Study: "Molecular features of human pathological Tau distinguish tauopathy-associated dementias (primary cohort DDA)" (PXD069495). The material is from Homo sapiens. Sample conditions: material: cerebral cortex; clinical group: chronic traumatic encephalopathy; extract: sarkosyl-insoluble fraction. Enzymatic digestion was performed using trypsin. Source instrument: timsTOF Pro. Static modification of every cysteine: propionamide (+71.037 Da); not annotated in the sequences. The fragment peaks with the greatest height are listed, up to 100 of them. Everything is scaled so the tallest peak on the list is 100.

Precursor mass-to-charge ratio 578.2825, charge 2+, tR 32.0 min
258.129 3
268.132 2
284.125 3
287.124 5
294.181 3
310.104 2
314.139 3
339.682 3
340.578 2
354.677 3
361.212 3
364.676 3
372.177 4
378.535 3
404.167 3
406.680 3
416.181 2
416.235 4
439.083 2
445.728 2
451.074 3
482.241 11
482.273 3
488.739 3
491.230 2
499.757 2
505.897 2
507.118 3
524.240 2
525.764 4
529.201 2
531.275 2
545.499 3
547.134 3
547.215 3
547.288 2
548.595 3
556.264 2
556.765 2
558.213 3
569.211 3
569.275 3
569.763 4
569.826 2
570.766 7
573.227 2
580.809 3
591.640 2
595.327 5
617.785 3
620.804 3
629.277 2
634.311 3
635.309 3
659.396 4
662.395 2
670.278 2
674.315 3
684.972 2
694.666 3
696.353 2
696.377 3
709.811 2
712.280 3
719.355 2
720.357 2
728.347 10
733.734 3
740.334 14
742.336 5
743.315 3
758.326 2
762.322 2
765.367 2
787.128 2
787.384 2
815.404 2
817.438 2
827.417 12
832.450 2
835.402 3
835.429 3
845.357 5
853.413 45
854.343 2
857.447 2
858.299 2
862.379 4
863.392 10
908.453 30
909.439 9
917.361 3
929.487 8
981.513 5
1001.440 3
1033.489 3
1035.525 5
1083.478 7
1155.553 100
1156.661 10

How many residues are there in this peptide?
Length: 9 residues.

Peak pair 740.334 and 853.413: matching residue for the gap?
Subtraction gives 113.079, which matches the residue mass of leucine or isoleucine (L/I) (113.084).

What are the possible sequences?
CKLEEMGFK
ID confidence: very strong
Not ruled out: none close

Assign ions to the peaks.
ion	m/z
y2	294.181
y4	482.241
y6	740.334
y7	853.413
y8	981.513
b3	416.235
b5	674.315
b7	862.379
y7-H2O	835.402
b7-NH3	845.357
parent-H2O²⁺	569.275
parent-NH3²⁺	569.763
parent	1155.553